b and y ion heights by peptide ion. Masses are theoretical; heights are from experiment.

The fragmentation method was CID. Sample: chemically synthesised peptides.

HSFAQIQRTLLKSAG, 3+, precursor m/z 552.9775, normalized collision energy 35
(222.106;1) [b4++] (225.098;14) [b2] (234.108;10) [y3] (238.147;1) [y5++] (286.135;2) [b5++] (345.213;1) [y7++]
(362.203;8) [y4] (372.167;3) [b3] (423.264;5) [y8++] (443.204;24) [b4] (475.287;10) [y5] (484.757;6) [b8++]
(487.293;11) [y9++] (535.281;28) [b9++] (543.835;38) [y10++] (571.262;4) [b5] (588.372;3) [y6] (591.823;28) [b10++]
(607.864;6) [y11++] (643.383;20) [y12++] (648.365;74) [b11++] (684.346;3) [b6] (689.419;4) [y7] (712.412;40) [b12++]
(716.917;51) [y13++] (755.928;4) [b13++] (760.433;100) [y14++] (791.447;2) [b14++] (812.405;2) [b7] (845.520;8) [y8]
(968.506;1) [b8] (973.579;2) [y9] (1069.554;1) [b9] (1086.663;1) [y10] (1182.638;2) [b10] (1214.722;1) [y11]
(1295.722;2) [b11]

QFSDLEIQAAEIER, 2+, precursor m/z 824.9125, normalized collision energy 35
(276.134;1) [b2] (304.162;3) [y2] (363.166;1) [b3] (417.246;8) [y3] (465.256;1) [y8++] (478.193;1) [b4]
(546.288;22) [y4] (586.320;1) [y10++] (591.277;3) [b5] (617.325;18) [y5] (643.833;1) [y11++] (687.349;1) [y12++]
(688.362;26) [y6] (720.320;6) [b6] (760.883;1) [y13++] (816.421;100) [y7] (833.404;2) [b7] (929.505;34) [y8]
(961.463;4) [b8] (1032.500;4) [b9] (1058.548;25) [y9] (1103.537;5) [b10] (1171.632;7) [y10] (1232.579;4) [b11]
(1286.659;3) [y11] (1345.663;2) [b12] (1373.691;10) [y12] (1474.706;2) [b13] (1520.759;1) [y13]

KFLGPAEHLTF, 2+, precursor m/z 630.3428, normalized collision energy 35
(267.134;19) [y2] (272.168;1) [b5++] (276.171;4) [b2] (359.182;1) [y6++] (372.208;4) [b7++] (380.218;3) [y3]
(389.255;7) [b3] (407.708;1) [y7++] (436.219;1) [y8++] (440.737;18) [b8++] (446.276;9) [b4] (497.279;29) [b9++]
(517.277;23) [y4] (543.329;1) [b5] (547.803;100) [b10++] (566.295;8) [y10++] (614.366;5) [b6] (646.320;2) [y5]
(717.357;3) [y6] (743.409;8) [b7] (814.409;7) [y7] (871.431;16) [y8] (880.468;14) [b8] (984.515;10) [y9]
(993.552;33) [b9] (1094.599;14) [b10] (1131.583;9) [y10]

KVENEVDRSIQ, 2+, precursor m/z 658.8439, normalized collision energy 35
(228.171;3) [b2] (260.160;2) [y2] (347.193;1) [y3] (357.213;10) [b3] (359.198;1) [y6++] (471.256;3) [b4]
(480.741;1) [y8++] (485.751;5) [b8++] (503.294;44) [y4] (529.267;16) [b9++] (545.262;1) [y9++] (585.809;100) [b10++]
(594.796;9) [y10++] (600.299;8) [b5] (618.321;24) [y5] (699.367;8) [b6] (717.389;41) [y6] (814.394;36) [b7]
(846.432;20) [y7] (960.474;44) [y8] (970.495;7) [b8] (1057.527;8) [b9] (1089.517;66) [y9] (1170.611;35) [b10]
(1188.585;38) [y10]

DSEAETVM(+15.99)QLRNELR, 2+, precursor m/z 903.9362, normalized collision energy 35
(288.203;18) [y2] (332.109;1) [b3] (403.146;1) [b4] (417.246;2) [y3] (464.770;1) [y7++] (531.289;7) [y4]
(532.189;3) [b5] (538.287;1) [y8++] (587.822;1) [y9++] (633.236;2) [b6] (638.346;10) [y10++] (638.796;10) [b11++]
(687.390;2) [y5] (695.817;1) [b12++] (702.867;1) [y11++] (732.305;1) [b7] (738.385;19) [y12++] (800.474;2) [y6]
(816.880;2) [b14++] (846.423;100) [y14++] (879.340;1) [b8] (928.532;1) [y7] (1007.399;1) [b9] (1075.568;1) [y8]
(1120.483;1) [b10] (1174.636;1) [y9] (1275.684;1) [y10] (1276.584;2) [b11] (1390.627;1) [b12] (1404.726;2) [y11]
(1475.763;1) [y12] (1519.669;11) [b13] (1604.806;1) [y13] (1632.753;3) [b14]